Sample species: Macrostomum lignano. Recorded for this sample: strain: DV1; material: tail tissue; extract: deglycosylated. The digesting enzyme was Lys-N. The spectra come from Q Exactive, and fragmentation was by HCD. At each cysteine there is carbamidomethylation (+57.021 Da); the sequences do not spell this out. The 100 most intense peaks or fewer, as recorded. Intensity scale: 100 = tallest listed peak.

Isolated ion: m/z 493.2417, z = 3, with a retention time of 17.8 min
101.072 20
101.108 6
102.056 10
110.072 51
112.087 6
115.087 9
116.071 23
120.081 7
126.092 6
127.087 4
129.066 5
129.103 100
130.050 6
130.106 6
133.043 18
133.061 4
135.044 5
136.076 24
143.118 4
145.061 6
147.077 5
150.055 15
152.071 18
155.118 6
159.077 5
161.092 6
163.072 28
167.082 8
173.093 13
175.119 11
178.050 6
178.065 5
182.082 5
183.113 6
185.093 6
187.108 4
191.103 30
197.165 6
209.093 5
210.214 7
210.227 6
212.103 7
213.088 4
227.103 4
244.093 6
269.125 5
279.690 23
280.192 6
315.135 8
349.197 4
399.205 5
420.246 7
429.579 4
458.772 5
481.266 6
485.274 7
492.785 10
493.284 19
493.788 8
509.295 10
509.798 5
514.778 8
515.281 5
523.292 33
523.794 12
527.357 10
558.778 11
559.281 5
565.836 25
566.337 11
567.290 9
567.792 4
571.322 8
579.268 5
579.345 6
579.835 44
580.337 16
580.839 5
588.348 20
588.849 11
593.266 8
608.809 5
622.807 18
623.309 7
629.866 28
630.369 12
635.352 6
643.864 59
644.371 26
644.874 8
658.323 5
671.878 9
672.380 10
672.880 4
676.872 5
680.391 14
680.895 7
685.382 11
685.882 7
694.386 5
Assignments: 163.072: y2 +SG | 485.274: b4 | 685.382: b6 +VT | 558.778: b9^2+ +CRD | 622.807: b10^2+ +Q | 658.323: b11^2+ +A | 145.061: y2-18 | 101.108: a1 | 101.072: immonium Q | 112.087: immonium R-17 | 133.043: immonium C(cam) | 559.281: b9^2+ M+1 | 623.309: b10^2+ M+1
Putative peptide: KLDQVTCRDQASG [probable]
Chemical formula: C58H100N20O23S | Precursor error: +2.8 ppm | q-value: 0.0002 | Observed mass: 1476.703 Da | Stretches of unproven order: K1-Q4, V5-T6, C7-D9, S12-G13